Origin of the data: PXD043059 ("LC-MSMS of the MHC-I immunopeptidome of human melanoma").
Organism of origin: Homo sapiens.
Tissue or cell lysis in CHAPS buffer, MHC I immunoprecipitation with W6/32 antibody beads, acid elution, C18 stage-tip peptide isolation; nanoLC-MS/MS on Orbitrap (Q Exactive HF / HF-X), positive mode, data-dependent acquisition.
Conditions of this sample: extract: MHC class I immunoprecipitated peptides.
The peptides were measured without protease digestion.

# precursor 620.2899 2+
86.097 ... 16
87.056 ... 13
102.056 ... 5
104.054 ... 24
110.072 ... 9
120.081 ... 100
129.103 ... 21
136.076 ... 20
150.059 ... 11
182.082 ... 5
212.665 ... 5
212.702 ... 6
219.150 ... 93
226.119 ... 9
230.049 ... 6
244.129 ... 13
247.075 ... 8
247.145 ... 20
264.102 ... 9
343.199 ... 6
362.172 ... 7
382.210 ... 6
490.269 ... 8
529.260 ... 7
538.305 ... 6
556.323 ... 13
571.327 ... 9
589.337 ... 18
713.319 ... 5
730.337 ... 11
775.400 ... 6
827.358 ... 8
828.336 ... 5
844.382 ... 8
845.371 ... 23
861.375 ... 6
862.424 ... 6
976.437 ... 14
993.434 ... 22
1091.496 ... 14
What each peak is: immonium N = 87.06 | immonium E = 102.06 | immonium M = 104.05 | immonium F = 120.08 | y1 = 150.06 | a2 = 219.15 | internal-DK = 244.13 | y2-NH3 = 247.08 | b2 = 247.15 | y2 = 264.10 | internal-VDK = 343.20 | b3 = 362.17 | b4 = 490.27 | b5-H2O = 571.33 | b5 = 589.34 | b7 = 775.40 | y8-NH3 = 861.38 | y9 = 993.43
Best match: FVDKVGESNNM
ID confidence: 99%
Next best: nothing close
Mods: none | Matched intensity: 63% | Bonds covered: 7 of 10 | From protein: Vesicle transport protein GOT1B (GOLT1B, Q9Y3E0) | Taxon: Homo sapiens | Precursor neutral mass: 1238.565 Da